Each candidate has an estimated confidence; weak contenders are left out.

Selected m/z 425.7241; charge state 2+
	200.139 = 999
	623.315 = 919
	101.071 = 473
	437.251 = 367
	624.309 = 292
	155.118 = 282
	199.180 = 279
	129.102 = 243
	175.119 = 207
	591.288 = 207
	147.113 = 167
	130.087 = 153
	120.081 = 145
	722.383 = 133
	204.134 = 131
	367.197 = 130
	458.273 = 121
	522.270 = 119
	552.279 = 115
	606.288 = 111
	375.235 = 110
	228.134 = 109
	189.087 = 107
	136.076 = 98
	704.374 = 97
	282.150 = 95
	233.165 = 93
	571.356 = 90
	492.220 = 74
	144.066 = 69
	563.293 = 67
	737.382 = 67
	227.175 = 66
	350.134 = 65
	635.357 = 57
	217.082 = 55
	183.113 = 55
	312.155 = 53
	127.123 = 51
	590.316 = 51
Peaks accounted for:
175.119	y1+
437.251	y3+
552.279	y4+
623.315	y5+
722.383	y6+
228.134	b2+
606.288	y5-NH3+
704.374	y6-H2O+
101.071	a1+
200.139	a2+
350.134	internal ADY
136.076	Imm-Y
Ranked matches:
1. [+57.0215]-AVADYVR [85%]
Molecular formula: C37H59N11O12; Precursor error: -1.0 ppm; Bonds covered: 5 of 6; From protein: Constitutive coactivator of PPAR-gamma-like protein 1 (FAM120A, Q9NZB2); Precursor neutral mass: 849.434 Da

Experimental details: Sample source (organism): Homo sapiens. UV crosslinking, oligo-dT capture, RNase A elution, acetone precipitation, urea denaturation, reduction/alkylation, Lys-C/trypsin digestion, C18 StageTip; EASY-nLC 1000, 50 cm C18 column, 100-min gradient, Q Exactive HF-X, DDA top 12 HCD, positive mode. The sample: material: CD4+ T helper cells (TH0 culture); treatment: UV crosslinking; extract: oligo-dT RNA interactome capture eluate, RNase treated. Protease used: trypsin. Note that fragmentation was by HCD.